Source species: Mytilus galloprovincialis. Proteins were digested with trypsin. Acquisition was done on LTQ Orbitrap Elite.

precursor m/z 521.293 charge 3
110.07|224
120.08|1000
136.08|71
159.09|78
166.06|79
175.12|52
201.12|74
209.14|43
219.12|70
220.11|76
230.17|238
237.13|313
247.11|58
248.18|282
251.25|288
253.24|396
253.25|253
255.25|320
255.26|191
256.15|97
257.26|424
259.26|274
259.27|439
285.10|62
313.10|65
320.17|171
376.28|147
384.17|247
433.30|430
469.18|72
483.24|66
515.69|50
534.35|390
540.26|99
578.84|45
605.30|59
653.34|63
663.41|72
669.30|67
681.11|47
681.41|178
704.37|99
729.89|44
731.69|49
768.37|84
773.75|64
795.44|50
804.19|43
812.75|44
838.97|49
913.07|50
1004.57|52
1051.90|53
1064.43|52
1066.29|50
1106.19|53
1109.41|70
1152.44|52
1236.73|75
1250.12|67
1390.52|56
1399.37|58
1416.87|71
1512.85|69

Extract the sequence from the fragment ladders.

For the precursor at m/z 521.293 in charge state 3+, the neutral mass is 1560.857 Da.

Take water plus a proton (19.018) as the start and read the y series from the C-terminus:
y1 376.28: +357.26 = K(+229.16)
y2 433.30: +57.02 = G
y3 534.35: +101.05 = T
y4 681.41: +147.06 = F
How far from the last y ion to MH+? 880.45 = unidentified residues

With a proton (1.007) as the starting point, the b ladder from the N-terminus reads:
b2 237.13: +236.12 = perhaps H + V (order unknown)
b3 384.17: +147.04 = M(+15.99)
b4 483.24: +99.07 = V
b5 540.26: +57.02 = G
b6 653.34: +113.08 = L/I
b7 768.37: +115.03 = D

Given the precursor mass, the b ion at 768.37 and the y ion at 681.41 break bonds that are 113.09 apart: L/I

These singly charged ions give only part of the sequence: (236.12 Da)M[+15.9949]VGLDLFTGK[+229.1629]. L stands for leucine or isoleucine, which have the same mass.

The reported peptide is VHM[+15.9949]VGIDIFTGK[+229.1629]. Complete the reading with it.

VH weighs 236.127, for the gap of 236.12.
Calculated mass 1560.854 Da; observed 1560.857 Da.

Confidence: secure
Peak labels:
ion	m/z
F immonium	120.08
y2	433.30
y3	534.35
b2	237.13
b3	384.17
cleaved tag	230.17
H immonium	110.07
y4	681.41
b3-CH4SO	320.17
y1	376.28
b7-CH4SO	704.37
b5	540.26
b7	768.37
y4-H2O	663.41
b4	483.24
b6	653.34
a2	209.14